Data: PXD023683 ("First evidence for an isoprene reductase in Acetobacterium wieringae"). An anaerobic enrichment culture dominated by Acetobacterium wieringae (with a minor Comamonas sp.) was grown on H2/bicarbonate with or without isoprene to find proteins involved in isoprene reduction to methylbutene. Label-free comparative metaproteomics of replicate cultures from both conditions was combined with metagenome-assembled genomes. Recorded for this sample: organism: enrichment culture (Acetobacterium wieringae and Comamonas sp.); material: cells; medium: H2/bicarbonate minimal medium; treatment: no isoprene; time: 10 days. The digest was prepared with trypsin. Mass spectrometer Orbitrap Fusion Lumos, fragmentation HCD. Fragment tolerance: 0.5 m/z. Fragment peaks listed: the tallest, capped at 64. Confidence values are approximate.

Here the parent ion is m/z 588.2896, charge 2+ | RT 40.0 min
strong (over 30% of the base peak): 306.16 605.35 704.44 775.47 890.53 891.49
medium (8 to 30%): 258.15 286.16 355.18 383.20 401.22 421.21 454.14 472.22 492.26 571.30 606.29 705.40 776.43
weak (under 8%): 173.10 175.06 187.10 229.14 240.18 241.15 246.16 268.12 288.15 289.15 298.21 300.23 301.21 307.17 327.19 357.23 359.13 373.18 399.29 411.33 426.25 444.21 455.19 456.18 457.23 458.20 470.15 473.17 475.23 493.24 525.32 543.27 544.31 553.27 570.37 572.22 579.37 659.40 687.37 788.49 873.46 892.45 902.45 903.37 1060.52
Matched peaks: y1 175.06; y2 306.16; y3 421.21; y4 492.26; y5 605.35; y6 704.44; y7 775.47; y8 890.53; y10 1060.52; b2 173.10; b3 286.16; b4 401.22; b5 472.22; b6 571.30; y2-H2O 288.15; y2-NH3 289.15; y4-NH3 475.23; y6-NH3 687.37; y8-NH3 873.46; b3-H2O 268.12; b4-H2O 383.20; b5-H2O 454.14; b6-H2O 553.27; a3 258.15; a4 373.18; a5 444.21; a6 543.27; precursor-H2O++ 579.37; b5 M+1 473.17; y4 M+1 493.24; b6 M+1 572.22; y5 M+1 606.29; y6 M+1 705.40; y7 M+1 776.43; y8 M+1 891.49
Candidate peptides:
* N(+0.98)GIDAVLADMR, 0.98
Modifications: deamidation on N1 | Calculated mass: 1174.5652 Da | Precursor mass error: -0.5 ppm | Share of listed intensity explained: 82% | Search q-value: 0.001 | Observed mass: 1174.565 Da